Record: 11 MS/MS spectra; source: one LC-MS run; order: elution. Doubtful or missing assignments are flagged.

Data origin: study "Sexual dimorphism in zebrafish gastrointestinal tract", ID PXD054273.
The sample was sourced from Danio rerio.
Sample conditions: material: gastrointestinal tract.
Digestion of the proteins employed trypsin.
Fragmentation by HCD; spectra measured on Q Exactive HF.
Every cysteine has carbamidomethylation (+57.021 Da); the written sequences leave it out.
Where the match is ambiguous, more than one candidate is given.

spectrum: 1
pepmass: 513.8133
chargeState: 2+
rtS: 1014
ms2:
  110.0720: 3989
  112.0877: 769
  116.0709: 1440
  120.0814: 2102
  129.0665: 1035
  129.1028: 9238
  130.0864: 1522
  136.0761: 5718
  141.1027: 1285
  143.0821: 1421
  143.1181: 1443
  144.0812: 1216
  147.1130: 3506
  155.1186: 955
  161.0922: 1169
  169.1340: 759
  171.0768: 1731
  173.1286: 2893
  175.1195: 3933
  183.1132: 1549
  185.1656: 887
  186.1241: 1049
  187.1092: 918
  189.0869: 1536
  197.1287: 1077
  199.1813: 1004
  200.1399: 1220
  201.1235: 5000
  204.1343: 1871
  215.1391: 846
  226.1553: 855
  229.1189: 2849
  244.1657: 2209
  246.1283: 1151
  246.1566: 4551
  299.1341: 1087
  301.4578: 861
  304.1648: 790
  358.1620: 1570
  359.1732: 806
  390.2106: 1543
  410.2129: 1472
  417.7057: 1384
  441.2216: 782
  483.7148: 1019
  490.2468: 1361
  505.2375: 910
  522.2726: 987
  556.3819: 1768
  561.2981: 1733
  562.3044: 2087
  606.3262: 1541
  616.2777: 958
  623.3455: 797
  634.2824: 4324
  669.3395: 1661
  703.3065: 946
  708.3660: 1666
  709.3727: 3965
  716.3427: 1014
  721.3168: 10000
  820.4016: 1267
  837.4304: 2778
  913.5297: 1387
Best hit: LDEIALKPK [very strong, 98%]
PTMs: none
Molecular formula: C47H83N11O14
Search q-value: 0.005
Peak annotations: 147.1130 (y1 +K) | 244.1657 (y2 +P) | 556.3819 (y5 +ALK) | 913.5297 (y8 +DEI) | 229.1189 (b2 +LD) | 358.1620 (b3 +E) | 129.1028 (y1-H2O) | 130.0864 (y1-NH3) | 226.1553 (y2-H2O) | 201.1235 (a2)

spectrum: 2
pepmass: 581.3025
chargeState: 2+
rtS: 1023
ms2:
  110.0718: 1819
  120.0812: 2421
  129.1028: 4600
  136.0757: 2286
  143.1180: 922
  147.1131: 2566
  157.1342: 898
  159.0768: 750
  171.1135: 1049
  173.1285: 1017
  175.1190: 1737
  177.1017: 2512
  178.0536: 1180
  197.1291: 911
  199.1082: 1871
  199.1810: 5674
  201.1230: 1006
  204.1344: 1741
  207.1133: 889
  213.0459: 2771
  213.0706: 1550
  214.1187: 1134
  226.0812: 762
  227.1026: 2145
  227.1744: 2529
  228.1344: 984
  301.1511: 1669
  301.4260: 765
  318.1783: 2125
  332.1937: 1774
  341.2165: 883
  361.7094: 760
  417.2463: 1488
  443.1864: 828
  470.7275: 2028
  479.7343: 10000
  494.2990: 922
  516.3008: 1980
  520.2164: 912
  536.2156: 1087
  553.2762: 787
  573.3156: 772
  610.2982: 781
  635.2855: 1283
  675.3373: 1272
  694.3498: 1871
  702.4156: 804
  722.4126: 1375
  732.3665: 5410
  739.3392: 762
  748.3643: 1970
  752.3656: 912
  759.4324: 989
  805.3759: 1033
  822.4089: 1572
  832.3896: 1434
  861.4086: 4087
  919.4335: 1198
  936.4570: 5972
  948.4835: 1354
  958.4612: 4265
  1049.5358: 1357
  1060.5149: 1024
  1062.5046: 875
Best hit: VNSIIVDNCK [strong, 90%]
PTMs: only the fixed ones
Molecular formula: C48H84N14O17S
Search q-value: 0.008
Peak annotations: 147.1131 (y1 +K) | 536.2156 (y4 +DNC) | 635.2855 (y5 +V) | 748.3643 (y6 +I) | 948.4835 (y8 +SI) | 214.1187 (b2 +VN) | 301.1511 (b3 +S) | 129.1028 (y1-H2O)
Probable co-eluting peptide: ILNQNYVNGK [z=2] - 204.1344 (y2) | 227.1744 (b2) | 318.1783 (y3) | 341.2165 (b3) | 417.2463 (y4) | 694.3498 (y6) | 822.4089 (y7) | 936.4570 (y8) | 1049.5358 (y9)

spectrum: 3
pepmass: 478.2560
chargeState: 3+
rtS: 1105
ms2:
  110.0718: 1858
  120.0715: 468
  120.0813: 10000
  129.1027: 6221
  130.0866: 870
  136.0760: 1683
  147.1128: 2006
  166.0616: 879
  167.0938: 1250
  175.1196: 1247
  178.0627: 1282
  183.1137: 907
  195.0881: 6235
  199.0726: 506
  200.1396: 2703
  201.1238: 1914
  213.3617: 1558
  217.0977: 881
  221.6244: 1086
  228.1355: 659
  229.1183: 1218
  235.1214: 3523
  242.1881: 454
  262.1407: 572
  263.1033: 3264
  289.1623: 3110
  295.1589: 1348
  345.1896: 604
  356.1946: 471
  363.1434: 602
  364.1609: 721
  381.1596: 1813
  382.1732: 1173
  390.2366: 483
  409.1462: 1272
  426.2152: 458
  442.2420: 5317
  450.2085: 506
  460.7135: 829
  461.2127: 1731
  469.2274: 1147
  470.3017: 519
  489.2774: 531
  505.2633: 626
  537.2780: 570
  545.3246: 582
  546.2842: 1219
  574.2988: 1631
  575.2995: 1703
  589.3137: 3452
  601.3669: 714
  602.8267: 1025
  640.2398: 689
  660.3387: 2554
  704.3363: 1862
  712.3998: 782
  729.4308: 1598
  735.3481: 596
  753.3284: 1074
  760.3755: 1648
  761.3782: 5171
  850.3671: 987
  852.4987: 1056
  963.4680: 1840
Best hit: LDIKLDTEDKDK [very strong, 99%]
PTMs: none
Molecular formula: C61H105N15O24
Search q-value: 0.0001
Peak annotations: 147.1128 (y1 +K) | 262.1407 (y2 +D) | 390.2366 (y3 +K) | 505.2633 (y4 +D) | 735.3481 (y6 +TE) | 963.4680 (y8 +LD) | 546.2842 (y9++ +K) | 602.8267 (y10++ +I) | 660.3387 (y11++ +D) | 229.1183 (b2 +LD) | 470.3017 (b4 +IK) | 129.1027 (y1-H2O) | 130.0866 (y1-NH3) | 537.2780 (y9-H2O++) | 201.1238 (a2)

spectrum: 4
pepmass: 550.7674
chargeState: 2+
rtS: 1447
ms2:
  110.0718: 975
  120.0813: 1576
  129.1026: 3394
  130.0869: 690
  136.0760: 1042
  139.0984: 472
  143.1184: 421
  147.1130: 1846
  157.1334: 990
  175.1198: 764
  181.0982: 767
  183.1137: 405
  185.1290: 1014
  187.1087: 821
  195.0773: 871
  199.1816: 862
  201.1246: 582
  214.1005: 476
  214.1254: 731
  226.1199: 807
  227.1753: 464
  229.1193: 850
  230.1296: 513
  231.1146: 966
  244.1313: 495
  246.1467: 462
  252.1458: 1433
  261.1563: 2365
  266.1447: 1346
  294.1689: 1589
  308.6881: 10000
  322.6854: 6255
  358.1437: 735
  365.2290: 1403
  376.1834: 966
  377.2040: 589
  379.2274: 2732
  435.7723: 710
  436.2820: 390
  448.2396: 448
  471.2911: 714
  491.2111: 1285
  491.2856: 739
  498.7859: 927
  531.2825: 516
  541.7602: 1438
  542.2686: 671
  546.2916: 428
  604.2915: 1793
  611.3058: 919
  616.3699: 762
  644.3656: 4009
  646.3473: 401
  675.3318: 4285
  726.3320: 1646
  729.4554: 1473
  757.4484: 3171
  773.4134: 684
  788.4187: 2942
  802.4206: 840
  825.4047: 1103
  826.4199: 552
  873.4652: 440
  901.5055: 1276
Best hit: QFVDYATEK [strong, 90%]
PTMs: none
Molecular formula: C50H73N11O17
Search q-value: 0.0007
Peak annotations: 147.1130 (y1 +K) | 377.2040 (y3 +TE) | 448.2396 (y4 +A) | 611.3058 (y5 +Y) | 726.3320 (y6 +D) | 825.4047 (y7 +V) | 129.1026 (y1-H2O) | 130.0869 (y1-NH3) | 541.7602 (precursor-H2O++) | 120.0813 (imm(F)) | 136.0760 (imm(Y))

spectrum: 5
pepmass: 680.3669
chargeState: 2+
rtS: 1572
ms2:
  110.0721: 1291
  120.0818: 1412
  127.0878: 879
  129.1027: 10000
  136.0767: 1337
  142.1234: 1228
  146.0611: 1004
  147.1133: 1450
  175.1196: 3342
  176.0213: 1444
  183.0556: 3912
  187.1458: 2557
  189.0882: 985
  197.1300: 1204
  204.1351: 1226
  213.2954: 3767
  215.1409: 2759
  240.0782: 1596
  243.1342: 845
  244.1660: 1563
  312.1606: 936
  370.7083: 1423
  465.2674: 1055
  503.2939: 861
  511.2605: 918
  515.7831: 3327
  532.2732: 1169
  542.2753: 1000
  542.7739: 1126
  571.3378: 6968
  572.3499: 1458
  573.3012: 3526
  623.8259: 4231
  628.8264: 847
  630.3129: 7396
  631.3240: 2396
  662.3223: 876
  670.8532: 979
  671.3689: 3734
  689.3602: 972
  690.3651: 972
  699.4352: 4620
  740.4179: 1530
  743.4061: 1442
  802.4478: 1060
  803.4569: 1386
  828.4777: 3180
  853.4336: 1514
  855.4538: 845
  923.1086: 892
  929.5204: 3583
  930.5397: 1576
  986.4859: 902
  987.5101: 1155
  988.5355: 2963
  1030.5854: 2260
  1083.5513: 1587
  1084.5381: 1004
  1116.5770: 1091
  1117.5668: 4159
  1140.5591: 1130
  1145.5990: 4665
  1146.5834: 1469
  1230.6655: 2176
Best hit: LTDTTEKPLWR [very strong, 99%]
PTMs: none
Molecular formula: C61H98N16O19
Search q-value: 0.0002
Peak annotations: 175.1196 (y1 +R) | 571.3378 (y4 +PLW) | 699.4352 (y5 +K) | 828.4777 (y6 +E) | 929.5204 (y7 +T) | 465.2674 (y7++) | 1030.5854 (y8 +T) | 515.7831 (y8++) | 1145.5990 (y9 +D) | 573.3012 (y9++) | 623.8259 (y10++ +T) | 215.1409 (b2 +LT) | 197.1300 (b2-H2O) | 312.1606 (b3-H2O) | 187.1458 (a2) | 671.3689 (precursor-H2O++)

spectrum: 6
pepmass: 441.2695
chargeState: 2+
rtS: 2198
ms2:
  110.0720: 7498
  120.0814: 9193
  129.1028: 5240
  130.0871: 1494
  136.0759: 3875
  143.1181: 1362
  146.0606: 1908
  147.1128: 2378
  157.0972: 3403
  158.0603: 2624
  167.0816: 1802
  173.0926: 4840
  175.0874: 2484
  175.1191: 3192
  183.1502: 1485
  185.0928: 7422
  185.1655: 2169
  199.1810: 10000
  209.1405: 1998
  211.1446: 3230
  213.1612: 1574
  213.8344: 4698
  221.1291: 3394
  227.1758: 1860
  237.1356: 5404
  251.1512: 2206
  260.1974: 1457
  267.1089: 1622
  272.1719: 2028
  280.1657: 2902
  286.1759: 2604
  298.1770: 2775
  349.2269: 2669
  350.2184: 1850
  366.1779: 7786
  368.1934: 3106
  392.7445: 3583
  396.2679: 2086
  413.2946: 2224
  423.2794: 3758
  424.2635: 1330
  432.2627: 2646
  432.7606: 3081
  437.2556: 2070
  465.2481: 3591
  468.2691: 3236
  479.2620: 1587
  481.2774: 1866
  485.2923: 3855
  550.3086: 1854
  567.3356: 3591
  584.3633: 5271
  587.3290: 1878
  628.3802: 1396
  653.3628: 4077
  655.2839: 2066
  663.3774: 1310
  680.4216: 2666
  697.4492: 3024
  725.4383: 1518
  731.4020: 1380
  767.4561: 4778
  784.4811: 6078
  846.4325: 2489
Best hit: SPIVGRPR [weak, 55%]; SPVIGRPR [very weak, 15%]; something unlisted [very weak, 30%]
Peak annotations, taking the likeliest candidate: 175.1191 (y1 +R) | 272.1719 (y2 +P) | 485.2923 (y4 +GR) | 584.3633 (y5 +V) | 697.4492 (y6 +I) | 349.2269 (y6++) | 185.0928 (b2 +SP) | 298.1770 (b3 +I) | 468.2691 (y4-NH3) | 567.3356 (y5-NH3) | 680.4216 (y6-NH3) | 167.0816 (b2-H2O) | 280.1657 (b3-H2O) | 157.0972 (a2) | 432.2627 (precursor-H2O++) | 432.7606 (precursor-NH3++)

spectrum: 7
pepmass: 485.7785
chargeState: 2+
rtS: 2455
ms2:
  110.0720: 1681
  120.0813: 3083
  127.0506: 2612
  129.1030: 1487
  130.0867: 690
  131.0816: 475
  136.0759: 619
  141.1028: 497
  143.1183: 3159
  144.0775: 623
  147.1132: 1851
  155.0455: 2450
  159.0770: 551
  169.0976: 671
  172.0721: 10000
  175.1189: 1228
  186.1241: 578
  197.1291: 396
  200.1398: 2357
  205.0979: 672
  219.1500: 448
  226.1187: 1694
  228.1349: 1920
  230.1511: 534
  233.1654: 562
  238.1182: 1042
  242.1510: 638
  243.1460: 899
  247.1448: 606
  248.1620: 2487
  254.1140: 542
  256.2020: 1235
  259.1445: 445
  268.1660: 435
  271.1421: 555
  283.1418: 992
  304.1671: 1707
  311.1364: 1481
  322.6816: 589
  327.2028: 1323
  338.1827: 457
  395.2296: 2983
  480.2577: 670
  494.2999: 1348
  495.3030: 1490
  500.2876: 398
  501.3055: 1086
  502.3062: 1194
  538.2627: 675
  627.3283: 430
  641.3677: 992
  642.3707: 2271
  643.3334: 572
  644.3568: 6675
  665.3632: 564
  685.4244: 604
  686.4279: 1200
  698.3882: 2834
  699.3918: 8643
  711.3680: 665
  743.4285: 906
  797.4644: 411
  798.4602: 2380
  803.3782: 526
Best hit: NLVPVLCR [strong, 90%]
PTMs: only the fixed ones
Molecular formula: C42H75N13O11S
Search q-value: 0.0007
Peak annotations: 175.1189 (y1 +R) | 644.3568 (y5) | 322.6816 (y5++) | 743.4285 (y6 +V) | 228.1349 (b2 +NL) | 327.2028 (b3 +V) | 627.3283 (y5-NH3) | 200.1398 (a2)
Probable co-eluting peptide: GNVGFVFTK [z=2] - 147.1132 (y1) | 172.0721 (b2) | 248.1620 (y2) | 271.1421 (b3) | 395.2296 (y3) | 494.2999 (y4) | 641.3677 (y5) | 698.3882 (y6)

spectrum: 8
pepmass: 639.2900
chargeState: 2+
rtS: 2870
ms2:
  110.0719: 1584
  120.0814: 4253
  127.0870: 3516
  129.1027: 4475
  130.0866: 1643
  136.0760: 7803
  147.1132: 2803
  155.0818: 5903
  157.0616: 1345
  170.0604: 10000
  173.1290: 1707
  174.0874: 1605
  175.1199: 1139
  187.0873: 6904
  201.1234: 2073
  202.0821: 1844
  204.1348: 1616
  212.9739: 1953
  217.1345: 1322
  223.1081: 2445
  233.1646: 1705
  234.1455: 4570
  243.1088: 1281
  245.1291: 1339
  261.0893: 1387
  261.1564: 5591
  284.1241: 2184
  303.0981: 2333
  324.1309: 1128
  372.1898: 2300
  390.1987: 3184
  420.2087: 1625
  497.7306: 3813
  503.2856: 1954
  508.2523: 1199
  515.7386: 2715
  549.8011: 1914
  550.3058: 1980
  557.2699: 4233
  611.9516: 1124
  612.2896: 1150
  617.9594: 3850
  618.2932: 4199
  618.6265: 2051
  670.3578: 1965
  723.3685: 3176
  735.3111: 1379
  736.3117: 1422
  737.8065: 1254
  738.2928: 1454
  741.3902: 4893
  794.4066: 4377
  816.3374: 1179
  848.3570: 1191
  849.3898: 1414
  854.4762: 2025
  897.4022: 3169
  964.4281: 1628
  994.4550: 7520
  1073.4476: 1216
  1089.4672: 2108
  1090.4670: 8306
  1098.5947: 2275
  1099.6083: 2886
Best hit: GPEPPFFDEDK [strong, 90%]
PTMs: none
Molecular formula: C59H80N12O20
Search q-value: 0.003
Peak annotations: 147.1132 (y1 +K) | 897.4022 (y7) | 994.4550 (y8 +P) | 497.7306 (y8++) | 155.0818 (b2 +GP) | 284.1241 (b3 +E) | 129.1027 (y1-H2O) | 130.0866 (y1-NH3) | 127.0870 (a2) | 120.0814 (imm(F))
Probable co-eluting peptide: ISNQEEDPFIAIHADSK [z=3] - 201.1234 (b2) | 234.1455 (y2) | 420.2087 (y4) | 557.2699 (y5) | 670.3578 (y6) | 741.3902 (y7) | 816.3374 (b7) | 854.4762 (y8) | 1098.5947 (y10)

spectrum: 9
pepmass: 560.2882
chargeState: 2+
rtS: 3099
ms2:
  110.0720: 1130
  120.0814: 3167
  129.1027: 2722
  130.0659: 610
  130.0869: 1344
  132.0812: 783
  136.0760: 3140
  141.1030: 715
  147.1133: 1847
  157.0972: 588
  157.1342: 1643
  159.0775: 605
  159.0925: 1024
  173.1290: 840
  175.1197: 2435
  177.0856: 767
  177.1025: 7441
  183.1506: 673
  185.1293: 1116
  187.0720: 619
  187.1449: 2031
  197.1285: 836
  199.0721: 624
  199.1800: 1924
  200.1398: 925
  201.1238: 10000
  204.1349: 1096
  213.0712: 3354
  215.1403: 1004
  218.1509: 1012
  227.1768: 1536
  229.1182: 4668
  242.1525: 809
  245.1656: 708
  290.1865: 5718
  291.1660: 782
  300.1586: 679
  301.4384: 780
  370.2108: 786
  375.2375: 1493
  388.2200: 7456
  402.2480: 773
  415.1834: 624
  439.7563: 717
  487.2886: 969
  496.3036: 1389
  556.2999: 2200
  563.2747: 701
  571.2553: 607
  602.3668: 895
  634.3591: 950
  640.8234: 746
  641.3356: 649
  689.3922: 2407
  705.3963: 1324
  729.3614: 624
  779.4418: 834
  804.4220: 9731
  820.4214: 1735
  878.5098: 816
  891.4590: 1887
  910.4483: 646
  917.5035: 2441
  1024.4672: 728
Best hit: DLADAFVPSGK [very strong, 99%]
PTMs: none
Molecular formula: C50H78N12O17
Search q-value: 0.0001
Peak annotations: 147.1133 (y1 +K) | 204.1349 (y2 +G) | 291.1660 (y3 +S) | 388.2200 (y4 +P) | 487.2886 (y5 +V) | 634.3591 (y6 +F) | 705.3963 (y7 +A) | 820.4214 (y8 +D) | 891.4590 (y9 +A) | 229.1182 (b2 +DL) | 300.1586 (b3 +A) | 415.1834 (b4 +D) | 129.1027 (y1-H2O) | 130.0869 (y1-NH3) | 370.2108 (y4-H2O) | 201.1238 (a2) | 120.0814 (imm(F))

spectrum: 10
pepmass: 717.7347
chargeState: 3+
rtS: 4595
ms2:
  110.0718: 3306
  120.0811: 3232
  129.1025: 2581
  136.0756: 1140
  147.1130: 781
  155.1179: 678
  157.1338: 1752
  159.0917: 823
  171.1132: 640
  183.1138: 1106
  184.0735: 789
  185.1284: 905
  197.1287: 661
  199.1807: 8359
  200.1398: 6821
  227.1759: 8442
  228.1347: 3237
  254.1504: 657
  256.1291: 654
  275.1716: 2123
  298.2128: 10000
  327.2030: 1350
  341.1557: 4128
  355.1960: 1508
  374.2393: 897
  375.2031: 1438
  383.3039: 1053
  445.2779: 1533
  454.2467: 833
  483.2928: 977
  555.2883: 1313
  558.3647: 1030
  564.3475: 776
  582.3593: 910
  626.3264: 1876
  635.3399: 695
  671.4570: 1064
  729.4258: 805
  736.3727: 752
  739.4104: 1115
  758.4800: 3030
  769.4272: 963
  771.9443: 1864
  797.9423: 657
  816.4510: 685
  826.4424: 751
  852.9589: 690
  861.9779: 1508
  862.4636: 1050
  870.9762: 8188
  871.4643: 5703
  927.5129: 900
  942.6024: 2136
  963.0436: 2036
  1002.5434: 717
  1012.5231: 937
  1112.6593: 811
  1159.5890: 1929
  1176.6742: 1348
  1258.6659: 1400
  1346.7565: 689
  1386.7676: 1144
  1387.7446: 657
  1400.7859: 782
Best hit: NIFFSPVGISM[Oxidation]ALSLLAVGAK [very strong, 99%]
PTMs: oxidation on M11
Molecular formula: C100H163N23O27S
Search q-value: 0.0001
Peak annotations: 147.1130 (y1 +K) | 275.1716 (y3 +GA) | 374.2393 (y4 +V) | 445.2779 (y5 +A) | 558.3647 (y6 +L) | 671.4570 (y7 +L) | 758.4800 (y8 +S) | 942.6024 (y10 +AL) | 1176.6742 (y12 +SM[Oxidation]) | 1346.7565 (y14 +GI) | 771.9443 (y16++ +PV) | 228.1347 (b2 +NI) | 375.2031 (b3 +F) | 129.1025 (y1-H2O) | 200.1398 (a2) | 254.1504 (internal PVG) | 298.2128 (internal LLA) | 120.0811 (imm(F))

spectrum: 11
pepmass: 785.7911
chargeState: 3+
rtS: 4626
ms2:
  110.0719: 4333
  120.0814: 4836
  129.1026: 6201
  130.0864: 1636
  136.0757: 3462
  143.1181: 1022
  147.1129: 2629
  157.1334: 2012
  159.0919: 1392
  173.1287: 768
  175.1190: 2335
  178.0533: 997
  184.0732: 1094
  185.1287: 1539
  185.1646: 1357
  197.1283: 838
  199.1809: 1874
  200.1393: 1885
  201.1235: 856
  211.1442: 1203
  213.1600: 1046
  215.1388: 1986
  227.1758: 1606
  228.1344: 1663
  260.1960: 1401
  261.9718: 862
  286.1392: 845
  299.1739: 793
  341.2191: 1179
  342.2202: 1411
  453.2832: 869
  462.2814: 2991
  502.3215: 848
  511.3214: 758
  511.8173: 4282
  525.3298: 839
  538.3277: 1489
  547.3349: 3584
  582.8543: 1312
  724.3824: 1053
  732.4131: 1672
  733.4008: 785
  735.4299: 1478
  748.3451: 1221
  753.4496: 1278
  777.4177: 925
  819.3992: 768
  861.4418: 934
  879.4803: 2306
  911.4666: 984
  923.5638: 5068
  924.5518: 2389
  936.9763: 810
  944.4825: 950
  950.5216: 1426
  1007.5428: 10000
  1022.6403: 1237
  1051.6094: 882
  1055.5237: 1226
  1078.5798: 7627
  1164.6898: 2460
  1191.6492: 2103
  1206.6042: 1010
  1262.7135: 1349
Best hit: ELKPTAIIGVAAIAGAFTEEIIK [very strong, 99%]
PTMs: none
Molecular formula: C109H183N25O32
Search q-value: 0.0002
Peak annotations: 147.1129 (y1 +K) | 260.1960 (y2 +I) | 502.3215 (y4 +EI) | 732.4131 (y6 +TE) | 879.4803 (y7 +F) | 950.5216 (y8 +A) | 1007.5428 (y9 +G) | 1078.5798 (y10 +A) | 1191.6492 (y11 +I) | 1262.7135 (y12 +A) | 753.4496 (b7) | 923.5638 (b9 +IG) | 462.2814 (b9++) | 511.8173 (b10++ +V) | 547.3349 (b11++ +A) | 1164.6898 (b12 +A) | 582.8543 (b12++) | 129.1026 (y1-H2O) | 130.0864 (y1-NH3) | 453.2832 (b9-H2O++) | 538.3277 (b11-H2O++) | 215.1388 (a2) | 157.1334 (internal AI-CO) | 185.1287 (internal AI) | 199.1809 (internal II-CO) | 227.1758 (internal II) | 228.1344 (internal GVA) | 299.1739 (internal GVAA) | 341.2191 (internal IGVA) | 120.0814 (imm(F))